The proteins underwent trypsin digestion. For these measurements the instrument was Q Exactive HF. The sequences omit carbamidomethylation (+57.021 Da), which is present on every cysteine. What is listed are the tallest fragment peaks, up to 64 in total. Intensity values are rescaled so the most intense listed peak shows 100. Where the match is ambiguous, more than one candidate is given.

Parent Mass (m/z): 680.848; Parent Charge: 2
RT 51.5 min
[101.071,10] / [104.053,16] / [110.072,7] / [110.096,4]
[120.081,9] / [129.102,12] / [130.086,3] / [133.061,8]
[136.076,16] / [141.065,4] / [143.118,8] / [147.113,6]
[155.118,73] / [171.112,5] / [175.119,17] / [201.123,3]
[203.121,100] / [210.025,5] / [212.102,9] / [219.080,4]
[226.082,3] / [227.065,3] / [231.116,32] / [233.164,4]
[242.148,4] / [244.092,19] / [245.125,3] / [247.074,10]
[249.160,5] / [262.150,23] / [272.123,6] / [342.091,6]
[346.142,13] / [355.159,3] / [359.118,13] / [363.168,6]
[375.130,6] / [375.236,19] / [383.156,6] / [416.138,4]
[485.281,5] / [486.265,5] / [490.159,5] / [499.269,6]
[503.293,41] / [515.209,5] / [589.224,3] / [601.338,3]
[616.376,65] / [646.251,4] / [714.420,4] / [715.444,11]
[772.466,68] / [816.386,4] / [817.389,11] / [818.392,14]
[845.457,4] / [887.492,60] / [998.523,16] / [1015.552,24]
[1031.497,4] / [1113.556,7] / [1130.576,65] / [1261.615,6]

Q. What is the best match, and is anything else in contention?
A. VMDQDGVIQLSR (99%)

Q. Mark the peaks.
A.
175.119	y1
262.150	y2
375.236	y3
503.293	y4
616.376	y5
715.444	y6
772.466	y7
887.492	y8
1015.552	y9
1130.576	y10
1261.615	y11
231.116	b2
346.142	b3
589.224	b5
646.251	b6
245.125	y2-NH3
485.281	y4-H2O
486.265	y4-NH3
998.523	y9-NH3
499.269	y9-H2O²⁺
1113.556	y10-NH3
203.121	a2
201.123	int. LS
219.080	int. MD-CO
242.148	int. IQ
244.092	int. DQ
247.074	int. MD
272.123	int. DGV
359.118	int. DQD
375.130	int. MDQ
416.138	int. DQDG
490.159	int. MDQD
101.071	immonium Q
104.053	immonium M

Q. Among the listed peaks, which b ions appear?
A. b2, b3, b5 and b6.

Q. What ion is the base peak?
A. m/z 203.121 is labelled a2, which refers to the first 2 residues (VM), charge 1+, minus CO.

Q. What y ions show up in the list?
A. y1, y2, y3, y4, y5, y6, y7, y8, y9, y10 and y11.